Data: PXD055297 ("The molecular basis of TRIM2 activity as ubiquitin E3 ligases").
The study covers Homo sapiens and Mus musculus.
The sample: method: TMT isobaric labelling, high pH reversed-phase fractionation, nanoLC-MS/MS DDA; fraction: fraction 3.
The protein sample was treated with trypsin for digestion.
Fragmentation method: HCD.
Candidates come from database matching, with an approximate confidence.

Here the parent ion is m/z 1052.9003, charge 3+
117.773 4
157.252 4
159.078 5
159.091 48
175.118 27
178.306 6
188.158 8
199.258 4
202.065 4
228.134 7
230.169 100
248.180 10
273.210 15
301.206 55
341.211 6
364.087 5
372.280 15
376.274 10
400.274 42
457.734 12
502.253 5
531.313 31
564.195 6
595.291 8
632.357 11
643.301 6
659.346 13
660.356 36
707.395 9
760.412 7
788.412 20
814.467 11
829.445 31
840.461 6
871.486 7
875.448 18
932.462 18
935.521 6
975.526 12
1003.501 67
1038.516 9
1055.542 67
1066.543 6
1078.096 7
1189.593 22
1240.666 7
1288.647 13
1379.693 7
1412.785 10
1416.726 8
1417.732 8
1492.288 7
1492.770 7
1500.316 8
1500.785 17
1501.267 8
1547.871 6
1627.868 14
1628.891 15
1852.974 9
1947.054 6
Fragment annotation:
- 159.09: immonium W
- 175.12: y1
- 228.13: int(VQ)
- 230.17: intact tag
- 273.21: a1
- 301.21: b1
- 372.28: a2
- 400.27: b2
- 531.31: b3
- 632.36: a4
- 659.35: y5
- 660.36: b4
- 788.41: b5
- 829.45: y7
- 875.45: b6
- 932.46: b7
- 1003.50: b8
- 1038.52: y9-NH3
- 1055.54: y9
- 1189.59: b9
- 1240.67: b19-H2O 2+
- 1288.65: b10
- 1412.79: y10
- 1416.73: b11
- 1417.73: b11 M+1
- 1627.87: y12
Proposed peptide: (+229.16)-AVMEQSGAWVQLSQK(+229.16)PEGINLQER
Certainty: secure
Mods: a TMT 6/10/11-plex tag on the N-terminus and a TMT 6/10/11-plex tag on K15
Precursor mass error: -0.4 ppm
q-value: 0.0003
Observed mass: 3155.679 Da